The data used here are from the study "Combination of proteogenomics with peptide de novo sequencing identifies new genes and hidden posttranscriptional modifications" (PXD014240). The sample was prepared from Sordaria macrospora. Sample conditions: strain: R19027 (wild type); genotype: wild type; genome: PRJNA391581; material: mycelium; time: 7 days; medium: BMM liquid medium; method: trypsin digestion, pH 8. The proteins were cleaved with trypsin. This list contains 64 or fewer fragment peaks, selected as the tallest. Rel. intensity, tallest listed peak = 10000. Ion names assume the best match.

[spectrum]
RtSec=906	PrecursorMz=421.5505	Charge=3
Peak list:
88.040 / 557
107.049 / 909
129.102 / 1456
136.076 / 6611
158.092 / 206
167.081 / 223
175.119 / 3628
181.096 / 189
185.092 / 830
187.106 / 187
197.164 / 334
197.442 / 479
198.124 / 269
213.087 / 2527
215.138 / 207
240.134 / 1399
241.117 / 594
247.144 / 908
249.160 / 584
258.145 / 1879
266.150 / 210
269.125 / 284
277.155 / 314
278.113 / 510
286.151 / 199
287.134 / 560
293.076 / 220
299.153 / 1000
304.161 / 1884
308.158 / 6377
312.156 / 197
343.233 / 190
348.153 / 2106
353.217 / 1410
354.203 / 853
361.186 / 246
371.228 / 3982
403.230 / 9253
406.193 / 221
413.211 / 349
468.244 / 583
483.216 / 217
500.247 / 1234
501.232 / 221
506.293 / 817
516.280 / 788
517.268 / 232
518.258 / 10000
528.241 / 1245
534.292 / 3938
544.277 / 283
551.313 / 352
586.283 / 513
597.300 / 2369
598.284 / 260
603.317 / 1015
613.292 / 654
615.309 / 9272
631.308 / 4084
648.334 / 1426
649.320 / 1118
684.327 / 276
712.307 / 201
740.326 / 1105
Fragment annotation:
* 88.040 = D immonium
* 136.076 = Y immonium
* 158.092 = y1-NH3
* 175.119 = y1
* 185.092 = internal PD-CO
* 213.087 = internal PD
* 240.134 = b2-H2O
* 241.117 = b2-NH3
* 249.160 = internal LY-CO
* 258.145 = b2
* 277.155 = internal LY
* 278.113 = internal YN
* 286.151 = y2-H2O
* 287.134 = y2-NH3
* 299.153 = y5-H2O 2+
* 304.161 = y2
* 308.158 = y5 2+
* 312.156 = internal PDV
* 343.233 = a3
* 353.217 = b3-H2O
* 354.203 = b3-NH3
* 371.228 = b3
* 403.230 = y3
* 500.247 = y4-H2O
* 501.232 = y4-NH3
* 506.293 = a4
* 516.280 = b4-H2O
* 517.268 = b4-NH3
* 518.258 = y4
* 534.292 = b4
* 597.300 = y5-H2O
* 598.284 = y5-NH3
* 615.309 = y5
* 631.308 = b5-NH3
* 648.334 = b5
Interpretation: KELYNPDVER
P(correct): 99%
Runners-up: -
Mass error: -0.5 ppm
Matched intensity: 83%
Bonds covered: 8 of 9
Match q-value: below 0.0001
From protein: Isoleucine--tRNA ligase, cytoplasmic (SMACR_07812, A0A8S8ZH26)
Protein positions: 808-817
Precursor neutral mass: 1261.630 Da
Residues whose order the peaks leave open: K1-E2